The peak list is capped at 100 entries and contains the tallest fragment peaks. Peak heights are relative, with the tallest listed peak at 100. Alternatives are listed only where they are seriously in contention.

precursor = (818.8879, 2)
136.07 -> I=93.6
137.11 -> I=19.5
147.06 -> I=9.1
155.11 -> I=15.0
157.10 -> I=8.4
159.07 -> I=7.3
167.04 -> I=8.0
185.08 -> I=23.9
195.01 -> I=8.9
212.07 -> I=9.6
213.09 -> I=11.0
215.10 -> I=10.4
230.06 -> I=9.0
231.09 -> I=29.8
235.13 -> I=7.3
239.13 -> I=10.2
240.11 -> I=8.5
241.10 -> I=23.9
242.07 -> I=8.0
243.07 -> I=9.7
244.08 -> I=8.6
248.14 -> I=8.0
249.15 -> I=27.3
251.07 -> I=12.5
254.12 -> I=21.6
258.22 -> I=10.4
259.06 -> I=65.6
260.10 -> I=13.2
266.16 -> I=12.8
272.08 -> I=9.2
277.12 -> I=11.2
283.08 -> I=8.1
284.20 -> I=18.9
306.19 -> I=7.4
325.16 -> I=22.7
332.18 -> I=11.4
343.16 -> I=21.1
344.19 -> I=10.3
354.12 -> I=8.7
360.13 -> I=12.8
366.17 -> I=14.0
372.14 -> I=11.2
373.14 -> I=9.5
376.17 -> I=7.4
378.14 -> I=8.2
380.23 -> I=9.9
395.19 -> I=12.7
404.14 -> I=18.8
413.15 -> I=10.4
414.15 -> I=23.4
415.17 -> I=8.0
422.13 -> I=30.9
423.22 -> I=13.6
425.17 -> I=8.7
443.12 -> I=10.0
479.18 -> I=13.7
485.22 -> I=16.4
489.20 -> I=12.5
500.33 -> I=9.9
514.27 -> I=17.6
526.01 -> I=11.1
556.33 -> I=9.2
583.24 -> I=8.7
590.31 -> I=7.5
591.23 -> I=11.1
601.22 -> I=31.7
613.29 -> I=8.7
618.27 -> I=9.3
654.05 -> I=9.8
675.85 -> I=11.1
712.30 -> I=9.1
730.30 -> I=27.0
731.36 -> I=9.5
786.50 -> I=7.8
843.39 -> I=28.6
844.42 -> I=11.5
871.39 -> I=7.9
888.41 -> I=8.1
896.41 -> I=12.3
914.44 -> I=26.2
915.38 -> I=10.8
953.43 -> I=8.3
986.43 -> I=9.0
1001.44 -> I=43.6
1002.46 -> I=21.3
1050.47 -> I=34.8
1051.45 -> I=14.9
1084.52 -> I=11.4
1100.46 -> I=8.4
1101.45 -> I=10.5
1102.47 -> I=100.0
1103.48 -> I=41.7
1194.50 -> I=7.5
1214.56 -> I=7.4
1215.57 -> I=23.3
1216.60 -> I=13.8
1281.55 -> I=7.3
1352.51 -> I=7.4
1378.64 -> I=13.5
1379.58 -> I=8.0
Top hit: EEYITSALESTEEK[+8.0142] 0.99
Calculated monoisotopic mass: 1635.7607 Da
Mass error: +0.3 ppm
Protein's organism: Homo sapiens
Neutral mass: 1635.761 Da
Matched peaks: 155.11 (y1) | 284.20 (y2) | 413.15 (y3) | 514.27 (y4) | 601.22 (y5) | 730.30 (y6) | 843.39 (y7) | 914.44 (y8) | 1001.44 (y9) | 1102.47 (y10) | 1215.57 (y11) | 1378.64 (y12) | 259.06 (b2) | 422.13 (b3) | 266.16 (y2-H2O) | 395.19 (y3-H2O) | 583.24 (y5-H2O) | 712.30 (y6-H2O) | 896.41 (y8-H2O) | 1084.52 (y10-H2O) | 241.10 (b2-H2O) | 404.14 (b3-H2O) | 618.27 (b5-H2O) | 231.09 (a2) | 136.07 (immonium Y) | 731.36 (y6 13C) | 844.42 (y7 13C) | 915.38 (y8 13C) | 1002.46 (y9 13C) | 1103.48 (y10 13C) | 1216.60 (y11 13C) | 1379.58 (y12 13C)

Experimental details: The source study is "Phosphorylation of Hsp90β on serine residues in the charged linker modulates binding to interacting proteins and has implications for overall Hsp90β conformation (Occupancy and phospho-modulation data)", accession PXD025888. The sample comes from Homo sapiens. Analysis was carried out on Orbitrap Fusion. Fragment m/z values are accurate only to about 0.5.